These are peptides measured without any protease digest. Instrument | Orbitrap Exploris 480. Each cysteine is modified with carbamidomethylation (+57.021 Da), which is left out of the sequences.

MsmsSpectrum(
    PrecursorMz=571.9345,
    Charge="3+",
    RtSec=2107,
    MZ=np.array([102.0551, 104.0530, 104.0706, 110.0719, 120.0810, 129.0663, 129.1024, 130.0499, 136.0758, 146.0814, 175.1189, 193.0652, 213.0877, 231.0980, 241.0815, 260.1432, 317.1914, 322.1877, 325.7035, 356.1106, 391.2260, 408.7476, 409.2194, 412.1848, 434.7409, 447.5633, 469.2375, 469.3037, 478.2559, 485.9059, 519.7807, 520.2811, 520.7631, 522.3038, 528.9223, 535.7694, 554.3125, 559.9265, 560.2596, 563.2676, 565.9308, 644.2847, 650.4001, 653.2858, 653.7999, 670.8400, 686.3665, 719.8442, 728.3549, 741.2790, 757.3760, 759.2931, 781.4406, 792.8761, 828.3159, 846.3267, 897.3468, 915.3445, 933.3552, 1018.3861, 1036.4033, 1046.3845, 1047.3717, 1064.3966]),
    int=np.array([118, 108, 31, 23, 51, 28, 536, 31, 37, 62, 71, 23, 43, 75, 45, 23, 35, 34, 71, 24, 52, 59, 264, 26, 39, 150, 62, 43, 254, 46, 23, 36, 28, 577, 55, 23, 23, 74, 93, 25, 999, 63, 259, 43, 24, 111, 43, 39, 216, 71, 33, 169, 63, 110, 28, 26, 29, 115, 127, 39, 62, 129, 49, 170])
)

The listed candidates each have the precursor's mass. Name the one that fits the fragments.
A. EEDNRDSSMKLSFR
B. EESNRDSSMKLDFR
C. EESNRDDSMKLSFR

A (EEDNRDSSMKLSFR).

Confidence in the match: 99%
Assigned peaks:
* 102.06 = a1
* 104.05 = imm(M)
* 120.08 = imm(F)
* 175.12 = y1
* 231.10 = a2
* 241.08 = b2-18
* 260.14 = int MK
* 317.19 = y5-17(2+)
* 322.19 = y2
* 325.70 = y5(2+)
* 356.11 = b3-18
* 391.23 = y6(2+)
* 409.22 = y3
* 434.74 = y7(2+)
* 447.56 = y11(3+)
* 478.26 = y8(2+)
* 485.91 = y12(3+)
* 522.30 = y4
* 528.92 = y13(3+)
* 535.77 = y9(2+)
* 565.93 = precursor-18(3+)
* 644.28 = b11-18(2+)
* 650.40 = y5
* 653.29 = b11(2+)
* 670.84 = y11(2+)
* 719.84 = y12-17(2+)
* 728.35 = y12(2+)
* 741.28 = b6-18
* 759.29 = b6
* 781.44 = y6
* 792.88 = y13(2+)
* 828.32 = b7-18
* 846.33 = b7
* 915.34 = b8-18
* 933.36 = b8
* 1036.40 = a9
* 1046.38 = b9-18
* 1047.37 = b9-17
* 1064.40 = b9